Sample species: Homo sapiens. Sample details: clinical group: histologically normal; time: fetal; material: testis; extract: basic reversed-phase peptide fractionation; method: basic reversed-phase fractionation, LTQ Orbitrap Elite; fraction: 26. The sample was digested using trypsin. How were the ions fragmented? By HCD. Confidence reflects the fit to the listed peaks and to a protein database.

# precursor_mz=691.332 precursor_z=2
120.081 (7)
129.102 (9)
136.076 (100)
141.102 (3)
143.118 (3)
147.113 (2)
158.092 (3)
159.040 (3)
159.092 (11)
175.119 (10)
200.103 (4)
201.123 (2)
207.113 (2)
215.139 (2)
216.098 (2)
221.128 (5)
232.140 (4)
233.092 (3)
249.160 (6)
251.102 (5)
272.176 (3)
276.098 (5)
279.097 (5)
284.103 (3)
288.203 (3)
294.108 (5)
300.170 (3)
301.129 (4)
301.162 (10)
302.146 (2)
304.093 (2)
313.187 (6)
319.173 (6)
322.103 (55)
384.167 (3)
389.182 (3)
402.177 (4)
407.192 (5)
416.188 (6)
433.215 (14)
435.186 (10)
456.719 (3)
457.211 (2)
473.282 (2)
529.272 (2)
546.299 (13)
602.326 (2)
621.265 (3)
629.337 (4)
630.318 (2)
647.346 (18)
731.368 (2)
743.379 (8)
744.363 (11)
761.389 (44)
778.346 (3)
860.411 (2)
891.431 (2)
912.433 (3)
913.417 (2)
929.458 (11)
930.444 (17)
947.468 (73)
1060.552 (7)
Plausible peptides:
  (carb)-DYIWNTLNSGR: 99%
Modifications: carbamylation on the N-terminus | Chemical formula: C60H88N18O20 | Bond coverage: 10 of 10 | Source protein: Citrate synthase, mitochondrial (CS, O75390) | Location: 330-340 | Observed mass: 1380.649 Da | Residues whose order the peaks leave open: none
Ion assignments: immonium Y (136.076); y1-NH3 (158.092); b1 (159.040); immonium W (159.092); y1 (175.119); int. TL (215.139); int. NT (216.098); y2 (232.140); int. IW-CO (272.176); a2 (294.108); int. IW (300.170); int. WN (301.129); y3-H2O (301.162); y3-NH3 (302.146); b2-H2O (304.093); y3 (319.173); b2 (322.103); int. WNT-H2O (384.167); int. WNT (402.177); a3 (407.192); y4-NH3 (416.188); y4 (433.215); b3 (435.186); y5-NH3 (529.272); y5 (546.299); b4 (621.265); y6-H2O (629.337); y6-NH3 (630.318); y6 (647.346); y7-H2O (743.379); y7-NH3 (744.363); y7 (761.389); y8-H2O (929.458); y8-NH3 (930.444); y8 (947.468); y9 (1060.552)